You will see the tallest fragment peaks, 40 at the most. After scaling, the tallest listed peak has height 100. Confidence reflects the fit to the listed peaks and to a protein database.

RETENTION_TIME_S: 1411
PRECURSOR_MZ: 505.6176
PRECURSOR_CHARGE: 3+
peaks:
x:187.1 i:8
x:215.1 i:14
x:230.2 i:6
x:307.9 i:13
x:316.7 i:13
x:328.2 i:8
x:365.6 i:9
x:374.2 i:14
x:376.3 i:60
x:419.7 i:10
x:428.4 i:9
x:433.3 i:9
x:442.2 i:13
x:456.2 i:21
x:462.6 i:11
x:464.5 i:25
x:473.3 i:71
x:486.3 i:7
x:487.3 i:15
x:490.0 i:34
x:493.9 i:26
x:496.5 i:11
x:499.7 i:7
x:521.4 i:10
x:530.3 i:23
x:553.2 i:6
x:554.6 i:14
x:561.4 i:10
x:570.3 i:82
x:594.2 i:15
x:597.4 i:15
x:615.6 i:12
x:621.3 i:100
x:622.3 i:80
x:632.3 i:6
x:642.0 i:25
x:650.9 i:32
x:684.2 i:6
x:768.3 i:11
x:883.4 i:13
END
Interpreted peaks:
- 376.3: y1+ +K[TMT6plex]
- 632.3: y3+ +QQ
- 316.7: y3++
- 374.2: y4++ +D
- 473.3: y6++ +PT
- 530.3: y7++ +N
- 594.2: y8++ +Q
- 650.9: y9++ +I
- 215.1: b2+ +TI
- 328.2: b3+ +I
- 456.2: b4+ +Q
- 768.3: b7+ +NPT
- 883.4: b8+ +D
- 442.2: b8++
- 486.3: y2-H2O+
- 487.3: y2-NH3+
- 521.4: y7-H2O++
- 642.0: y9-H2O++
- 553.2: b5-NH3+
- 433.3: b8-H2O++
- 561.4: b10-H2O++
- 187.1: a2+
- 570.3: b5+ or b10++
- 499.7: parent-H2O+++
First choice: TIIQNPTDQQK[TMT6plex]
Estimated confidence: 99%
Modifications: a TMT 6/10/11-plex tag on K11 | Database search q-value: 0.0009 | From protein: Proliferation-associated protein 2G4 (PA2G4, Q9UQ80) | Residues: 200-210 | Precursor neutral mass: 1513.831 Da

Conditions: Sample from Homo sapiens. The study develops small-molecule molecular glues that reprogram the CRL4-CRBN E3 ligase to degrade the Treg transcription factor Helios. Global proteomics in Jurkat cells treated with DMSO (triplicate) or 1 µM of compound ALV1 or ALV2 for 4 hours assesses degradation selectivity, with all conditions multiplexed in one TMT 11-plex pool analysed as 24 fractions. Sample conditions: run type: fraction series; strain: Jurkat; material: cells; health: T-cell acute lymphoblastic leukemia cell line; time: 4 hours; tmt channels: vehicle (DMSO) x3, ALV1 1 µM, ALV2 1 µM; fraction: 1. Peptides were generated by digestion with trypsin. Run on Orbitrap Fusion Lumos, fragmented with CID. Fragments were measured at unit resolution, so match them within 0.5 m/z.